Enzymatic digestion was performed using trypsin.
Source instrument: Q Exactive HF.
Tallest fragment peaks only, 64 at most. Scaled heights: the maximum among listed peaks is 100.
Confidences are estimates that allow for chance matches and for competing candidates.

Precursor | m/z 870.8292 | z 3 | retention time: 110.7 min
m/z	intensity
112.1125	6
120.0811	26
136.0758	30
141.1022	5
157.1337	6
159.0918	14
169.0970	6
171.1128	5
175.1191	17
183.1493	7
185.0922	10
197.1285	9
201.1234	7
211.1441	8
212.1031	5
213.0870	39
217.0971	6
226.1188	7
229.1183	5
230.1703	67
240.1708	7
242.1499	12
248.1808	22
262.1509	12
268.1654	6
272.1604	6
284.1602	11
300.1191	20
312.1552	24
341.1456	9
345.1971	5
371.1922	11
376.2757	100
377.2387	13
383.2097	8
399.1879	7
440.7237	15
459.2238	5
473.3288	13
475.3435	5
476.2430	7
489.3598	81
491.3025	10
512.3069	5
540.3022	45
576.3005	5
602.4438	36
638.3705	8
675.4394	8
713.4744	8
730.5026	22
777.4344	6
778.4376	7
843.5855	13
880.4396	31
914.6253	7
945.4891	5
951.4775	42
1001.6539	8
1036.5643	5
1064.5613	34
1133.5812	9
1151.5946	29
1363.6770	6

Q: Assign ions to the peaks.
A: 376.2757 y1, 489.3598 y2, 602.4438 y3, 730.5026 y4, 843.5855 y5, 914.6253 y6, 1001.6539 y7, 377.2387 b1, 540.3022 b2, 880.4396 b5, 951.4775 b6, 1064.5613 b7, 1151.5946 b8, 1363.6770 b10, 713.4744 y4-NH3, 1133.5812 b8-H2O, 512.3069 a2, 1036.5643 a7, 185.0922 int. SP, 201.1234 int. IS, 213.0870 int. PD, 226.1188 int. PQ, 242.1499 int. LQ, 272.1604 int. AIS, 300.1191 int. SPD, 312.1552 int. PDV, 341.1456 int. PQD, 399.1879 int. SPDV, 459.2238 int. PDVF, 120.0811 imm F, 136.0758 imm Y, 230.1703 whole tag

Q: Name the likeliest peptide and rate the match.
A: [TMT6plex]-FYPQDAISPDVFSALQILK[TMT6plex]
Match confidence: 0.90

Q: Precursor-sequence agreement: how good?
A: The error is +5.6 ppm relative to the theoretical m/z of 870.8243.

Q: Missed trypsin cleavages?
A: It has none.